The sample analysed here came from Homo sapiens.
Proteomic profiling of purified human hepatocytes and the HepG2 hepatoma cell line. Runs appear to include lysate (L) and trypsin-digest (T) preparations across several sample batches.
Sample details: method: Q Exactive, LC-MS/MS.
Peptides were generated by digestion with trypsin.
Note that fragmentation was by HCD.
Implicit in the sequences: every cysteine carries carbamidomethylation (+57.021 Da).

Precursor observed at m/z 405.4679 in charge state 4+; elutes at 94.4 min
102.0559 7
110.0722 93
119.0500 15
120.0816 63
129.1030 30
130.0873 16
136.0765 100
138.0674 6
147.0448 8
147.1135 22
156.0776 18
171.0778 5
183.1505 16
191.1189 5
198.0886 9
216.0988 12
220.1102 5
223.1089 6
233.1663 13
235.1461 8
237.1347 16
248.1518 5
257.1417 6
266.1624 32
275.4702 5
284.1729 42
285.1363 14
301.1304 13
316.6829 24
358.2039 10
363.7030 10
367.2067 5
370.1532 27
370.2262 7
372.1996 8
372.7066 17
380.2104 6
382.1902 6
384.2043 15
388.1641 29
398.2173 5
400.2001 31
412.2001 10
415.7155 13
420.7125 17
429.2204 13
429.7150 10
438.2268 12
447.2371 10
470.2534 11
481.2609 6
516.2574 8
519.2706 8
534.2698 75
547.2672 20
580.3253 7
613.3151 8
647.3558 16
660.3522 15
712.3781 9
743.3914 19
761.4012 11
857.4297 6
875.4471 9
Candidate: YVHFITNPLSYHK (99%)
Mods: none; Share of listed intensity explained: 77%; From protein: Cytochrome P450 7A1 (CYP7A1, P22680); Residues the ladder does not order: Y1-H3
Fragment assignments:
147.1135 y1
284.1729 y2
447.2371 y3
534.2698 y4
647.3558 y5
372.7066 y6^2+
358.2039 y9^3+
400.2001 b3
547.2672 b4
660.3522 b5
761.4012 b6
875.4471 b7
438.2268 b7^2+
129.1030 y1-18
130.0873 y1-17
266.1624 y2-18
516.2574 y4-18
363.7030 y6-18^2+
382.1902 b3-18
743.3914 b6-18
857.4297 b7-18
429.2204 b7-18^2+
429.7150 b7-17^2+
235.1461 a2
519.2706 a4
198.0886 internal TN-18
216.0988 internal TN
237.1347 internal VH
257.1417 internal HF-28
285.1363 internal HF
301.1304 internal YH
370.1532 internal SYH-18
384.2043 internal VHF
388.1641 internal SYH
110.0722 immonium H
120.0816 immonium F
136.0765 immonium Y